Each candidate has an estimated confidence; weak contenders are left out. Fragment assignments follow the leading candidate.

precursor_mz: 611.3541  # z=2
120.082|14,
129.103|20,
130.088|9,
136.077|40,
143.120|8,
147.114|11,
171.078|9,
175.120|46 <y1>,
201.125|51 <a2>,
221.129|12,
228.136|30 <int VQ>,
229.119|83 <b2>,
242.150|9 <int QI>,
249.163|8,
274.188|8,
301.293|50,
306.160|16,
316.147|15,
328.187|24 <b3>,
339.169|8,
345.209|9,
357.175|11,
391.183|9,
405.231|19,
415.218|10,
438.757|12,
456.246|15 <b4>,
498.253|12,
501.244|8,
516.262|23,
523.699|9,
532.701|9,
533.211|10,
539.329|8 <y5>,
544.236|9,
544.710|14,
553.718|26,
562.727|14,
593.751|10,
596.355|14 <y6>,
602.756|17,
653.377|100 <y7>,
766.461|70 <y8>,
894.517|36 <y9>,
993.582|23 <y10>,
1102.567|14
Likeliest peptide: VEVQIGGPGPLR
Reliability: almost certain
Also possible: none
Formula: C54H92N16O16
Explained intensity: 52%
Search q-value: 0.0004
Source protein: Lysyl oxidase homolog 3 (LOXL3, P58215)
Protein positions: 430-441
Taxon: Homo sapiens
Measured neutral mass: 1220.694 Da

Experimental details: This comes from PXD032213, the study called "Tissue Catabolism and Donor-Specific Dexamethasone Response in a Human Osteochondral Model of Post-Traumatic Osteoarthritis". Origin (species): Homo sapiens. Experimental condition: material: explant culture medium; clinical group: normal (Collins grade 0-1); treatment: mechanical injury + TNF-alpha/IL-6/sIL-6R; dose: 60% strain impact; 25 ng/mL TNF-alpha + 50 ng/mL IL-6 + 250 ng/mL sIL-6R; time: pooled medium days 3-21; medium: low-glucose phenol red-free DMEM. Digestion enzyme: trypsin. Run on Q Exactive HF-X, fragmented with HCD.